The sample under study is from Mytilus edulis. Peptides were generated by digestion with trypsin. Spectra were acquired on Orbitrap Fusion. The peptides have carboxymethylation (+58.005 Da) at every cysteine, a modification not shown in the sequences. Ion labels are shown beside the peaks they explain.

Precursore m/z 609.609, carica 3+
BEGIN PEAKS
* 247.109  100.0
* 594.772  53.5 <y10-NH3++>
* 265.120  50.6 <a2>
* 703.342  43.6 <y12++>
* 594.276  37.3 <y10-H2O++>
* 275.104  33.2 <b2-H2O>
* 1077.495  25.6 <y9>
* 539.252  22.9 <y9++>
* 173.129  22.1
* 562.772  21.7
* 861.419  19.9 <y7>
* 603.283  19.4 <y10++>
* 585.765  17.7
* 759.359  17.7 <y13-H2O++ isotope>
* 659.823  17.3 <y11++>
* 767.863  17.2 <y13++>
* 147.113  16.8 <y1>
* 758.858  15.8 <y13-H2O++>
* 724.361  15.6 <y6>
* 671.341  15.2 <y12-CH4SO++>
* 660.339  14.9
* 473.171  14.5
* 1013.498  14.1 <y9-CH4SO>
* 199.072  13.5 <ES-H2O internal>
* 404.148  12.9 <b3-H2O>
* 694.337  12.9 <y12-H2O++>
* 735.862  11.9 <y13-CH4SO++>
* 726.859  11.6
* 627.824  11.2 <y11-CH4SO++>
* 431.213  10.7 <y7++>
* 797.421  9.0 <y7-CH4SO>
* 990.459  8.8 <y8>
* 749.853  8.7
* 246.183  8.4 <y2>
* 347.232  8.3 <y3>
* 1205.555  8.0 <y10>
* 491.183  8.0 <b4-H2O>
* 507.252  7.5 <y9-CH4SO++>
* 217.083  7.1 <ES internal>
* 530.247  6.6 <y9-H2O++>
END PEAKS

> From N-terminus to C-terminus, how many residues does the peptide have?
15 residues long.

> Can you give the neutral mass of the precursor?
1825.805 Da; that is (m/z − 1.00728) times 3.

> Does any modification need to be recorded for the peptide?
Yes, as follows: oxidation on M11.

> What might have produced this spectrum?
EYESIQSEHTM[Oxidation]ETVK
Chance of being right: 99%